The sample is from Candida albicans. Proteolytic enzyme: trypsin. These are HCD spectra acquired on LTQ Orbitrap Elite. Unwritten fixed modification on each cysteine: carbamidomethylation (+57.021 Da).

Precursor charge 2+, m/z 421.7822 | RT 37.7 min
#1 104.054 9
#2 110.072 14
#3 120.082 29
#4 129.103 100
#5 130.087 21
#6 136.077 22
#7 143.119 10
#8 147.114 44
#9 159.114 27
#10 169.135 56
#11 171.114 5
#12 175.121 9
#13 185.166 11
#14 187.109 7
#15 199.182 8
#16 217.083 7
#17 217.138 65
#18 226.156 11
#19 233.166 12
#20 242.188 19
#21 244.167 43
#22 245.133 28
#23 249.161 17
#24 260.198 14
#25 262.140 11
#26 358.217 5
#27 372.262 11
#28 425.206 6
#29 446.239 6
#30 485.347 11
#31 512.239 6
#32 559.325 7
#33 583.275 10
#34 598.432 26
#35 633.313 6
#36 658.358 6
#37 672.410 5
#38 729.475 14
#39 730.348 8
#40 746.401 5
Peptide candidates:
  IMILKPK - secure
PTMs: none
Elemental formula: C40H75N9O8S
Cleavages seen: 6 of 6
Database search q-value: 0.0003
Observed mass: 841.550 Da
Peaks accounted for:
  129.103 y1-H2O
  217.138 a2
  147.114 y1
  244.167 y2
  245.133 b2
  598.432 y5
  130.087 y1-NH3
  729.475 y6
  226.156 y2-H2O
  372.262 y3
  485.347 y4
  104.054 imm. M
  358.217 b3
Probable second peptide in the scan: IFASYDK, 2+, precursor 422.22. Ions: y2 262.140, y3 425.206, y4 512.239, y5 583.275, y6 730.348